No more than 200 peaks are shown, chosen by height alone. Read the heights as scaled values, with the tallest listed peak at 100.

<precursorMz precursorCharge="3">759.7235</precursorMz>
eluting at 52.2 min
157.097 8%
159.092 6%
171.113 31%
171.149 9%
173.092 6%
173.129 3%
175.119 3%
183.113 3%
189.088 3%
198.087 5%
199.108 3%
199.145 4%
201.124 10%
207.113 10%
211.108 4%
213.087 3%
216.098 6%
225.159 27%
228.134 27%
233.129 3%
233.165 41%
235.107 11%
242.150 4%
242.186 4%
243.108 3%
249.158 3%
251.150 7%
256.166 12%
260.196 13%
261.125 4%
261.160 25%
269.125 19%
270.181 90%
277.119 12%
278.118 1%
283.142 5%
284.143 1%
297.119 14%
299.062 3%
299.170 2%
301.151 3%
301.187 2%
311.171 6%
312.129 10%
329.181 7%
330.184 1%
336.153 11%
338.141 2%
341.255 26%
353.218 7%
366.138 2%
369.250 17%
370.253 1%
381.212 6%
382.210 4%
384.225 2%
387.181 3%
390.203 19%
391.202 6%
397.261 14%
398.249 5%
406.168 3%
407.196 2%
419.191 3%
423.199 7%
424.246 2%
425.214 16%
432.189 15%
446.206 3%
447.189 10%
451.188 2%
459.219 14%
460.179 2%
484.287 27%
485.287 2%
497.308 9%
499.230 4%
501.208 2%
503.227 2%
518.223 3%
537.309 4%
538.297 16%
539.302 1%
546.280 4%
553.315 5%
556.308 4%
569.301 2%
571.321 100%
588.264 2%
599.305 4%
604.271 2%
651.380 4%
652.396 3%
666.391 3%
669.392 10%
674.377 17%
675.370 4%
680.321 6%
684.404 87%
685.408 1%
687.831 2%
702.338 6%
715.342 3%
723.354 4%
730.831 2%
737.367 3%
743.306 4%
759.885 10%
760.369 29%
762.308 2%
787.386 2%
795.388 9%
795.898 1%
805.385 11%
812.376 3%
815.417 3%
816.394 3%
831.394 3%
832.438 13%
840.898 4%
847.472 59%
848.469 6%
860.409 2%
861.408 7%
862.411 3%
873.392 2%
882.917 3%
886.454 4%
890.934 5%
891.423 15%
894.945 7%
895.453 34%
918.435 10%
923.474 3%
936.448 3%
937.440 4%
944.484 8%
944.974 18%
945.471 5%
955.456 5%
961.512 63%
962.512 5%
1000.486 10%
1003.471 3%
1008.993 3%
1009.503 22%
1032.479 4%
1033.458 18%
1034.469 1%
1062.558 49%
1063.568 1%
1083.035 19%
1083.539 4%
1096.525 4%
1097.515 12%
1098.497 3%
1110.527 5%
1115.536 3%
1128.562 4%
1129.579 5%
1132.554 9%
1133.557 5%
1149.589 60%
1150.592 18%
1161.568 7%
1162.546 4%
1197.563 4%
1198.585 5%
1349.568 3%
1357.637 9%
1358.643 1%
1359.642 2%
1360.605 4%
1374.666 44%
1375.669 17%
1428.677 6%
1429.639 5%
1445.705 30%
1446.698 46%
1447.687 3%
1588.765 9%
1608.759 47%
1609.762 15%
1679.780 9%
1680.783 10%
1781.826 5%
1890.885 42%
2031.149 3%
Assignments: 233.165 a2 | 261.160 b2 | 329.181 y5-NH3++ | 390.203 b3 | 537.309 y4 | 674.377 y5 | 894.945 y15++ | 918.435 y7 | 944.484 y16++ | 1000.486 y17-NH3++ | 1008.993 y17++ | 1033.458 y8 | 1034.469 y8 M+1 | 1161.568 y9 | 1588.765 y13
Call: IFEVSLADLQKDEDHSFRK - 0.90
Molecular formula: C101H157N27O33
Precursor error: +2.2 ppm
Intensity explained: 9%
Protein: Small ribosomal subunit protein eS1 (RPS1, A0A8S8ZXF1)
Location: 65-83
Species: Sordaria macrospora
Stretches of unproven order: I1-F2, S5-L6, A7-Q10, E13-D14, S16-K19

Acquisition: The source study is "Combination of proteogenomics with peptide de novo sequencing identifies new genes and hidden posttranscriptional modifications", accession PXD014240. Sample species: Sordaria macrospora. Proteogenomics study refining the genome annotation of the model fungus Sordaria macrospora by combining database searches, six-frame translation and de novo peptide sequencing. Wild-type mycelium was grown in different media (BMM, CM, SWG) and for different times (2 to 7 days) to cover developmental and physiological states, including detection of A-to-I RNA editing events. Recorded for this sample: strain: R19027 (wild type); genotype: wild type; genome: PRJNA391581; material: mycelium; time: 7 days; medium: BMM liquid medium; method: trypsin digestion, pH 8. Protease used: trypsin.